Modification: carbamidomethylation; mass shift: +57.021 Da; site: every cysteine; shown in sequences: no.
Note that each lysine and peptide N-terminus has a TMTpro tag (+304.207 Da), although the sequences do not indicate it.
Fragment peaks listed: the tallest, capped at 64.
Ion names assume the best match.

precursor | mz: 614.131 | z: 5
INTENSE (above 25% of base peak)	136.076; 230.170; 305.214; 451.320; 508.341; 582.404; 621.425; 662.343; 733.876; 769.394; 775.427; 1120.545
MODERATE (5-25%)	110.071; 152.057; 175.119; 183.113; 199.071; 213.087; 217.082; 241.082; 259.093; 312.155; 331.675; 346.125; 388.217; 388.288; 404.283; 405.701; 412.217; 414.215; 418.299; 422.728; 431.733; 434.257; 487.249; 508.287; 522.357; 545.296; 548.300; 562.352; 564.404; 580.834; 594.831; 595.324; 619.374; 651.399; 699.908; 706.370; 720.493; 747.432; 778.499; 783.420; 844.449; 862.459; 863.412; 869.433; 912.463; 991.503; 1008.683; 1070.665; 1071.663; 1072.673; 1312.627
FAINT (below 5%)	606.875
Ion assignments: 451.320: y1, 522.357: y2, 651.399: y3, 606.875: y5++, 699.908: y7++, 434.257: b1, 545.296: b6++, 594.831: b7++, 733.876: b9++, 769.394: b10++, 619.374: internal GEK, 136.076: imm(Y), 305.214: intact tag
Possible peptides: {"EELREQVYDAMGEKEEAK": "99%"}
Modifications: only the fixed ones
Formula: C114[13C]21H219N27[15N]6O44S
Species: Homo sapiens
Likely co-fragmented peptide: ENNLSEEVLGK (3+), giving 508.341: y2, 548.300: b2, 621.425: y3, 662.343: b3, 720.493: y4, 775.427: b4, 862.459: b5, 991.503: b6, 1120.545: b7

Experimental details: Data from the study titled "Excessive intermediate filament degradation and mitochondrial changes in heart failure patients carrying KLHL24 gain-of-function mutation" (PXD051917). Sample species: Homo sapiens. Digestion was done with trypsin. MS instrument: Orbitrap Exploris 480 | fragmentation: HCD.